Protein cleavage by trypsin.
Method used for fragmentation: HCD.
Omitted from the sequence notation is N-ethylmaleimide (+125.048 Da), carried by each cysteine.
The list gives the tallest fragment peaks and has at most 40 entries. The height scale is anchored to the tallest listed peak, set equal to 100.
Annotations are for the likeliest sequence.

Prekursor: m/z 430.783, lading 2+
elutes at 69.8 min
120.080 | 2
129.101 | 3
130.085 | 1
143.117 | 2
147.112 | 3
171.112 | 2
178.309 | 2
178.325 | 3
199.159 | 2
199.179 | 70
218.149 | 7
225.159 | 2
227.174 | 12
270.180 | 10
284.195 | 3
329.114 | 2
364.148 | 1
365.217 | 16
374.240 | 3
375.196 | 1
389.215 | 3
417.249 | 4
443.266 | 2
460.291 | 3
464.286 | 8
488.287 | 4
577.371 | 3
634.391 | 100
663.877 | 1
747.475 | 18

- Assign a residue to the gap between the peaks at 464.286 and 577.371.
  Observed difference: 113.085. Matching residue: leucine or isoleucine (L/I). Residue mass: 113.084.

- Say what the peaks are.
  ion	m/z
immonium F	120.080
y1-H2O	129.101
y1-NH3	130.085
internal-IG-CO	143.117
y1	147.112
internal-IG	171.112
a2	199.179
y2	218.149
b2	227.174
internal-GLV	270.180
b3	284.195
y3	365.217
y7^2+	374.240
internal-GLVF	417.249
y4	464.286
y5	577.371
y6	634.391
y7	747.475

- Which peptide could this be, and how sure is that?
  LIGLVFAK, near certain

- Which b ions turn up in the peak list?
  b2 and b3.

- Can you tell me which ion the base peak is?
  Peak at m/z 634.391, assigned y6: the last 6 residues (GLVFAK), charge 1+.

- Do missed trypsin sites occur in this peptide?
  None.

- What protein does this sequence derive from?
  Chromatin modification-related protein EAF3 (FGENESH: predicted gene_9.269, A0A0K3CK49, Rhodotorula toruloides), residues 708 to 715; the same sequence is also encoded elsewhere (other genes: 3).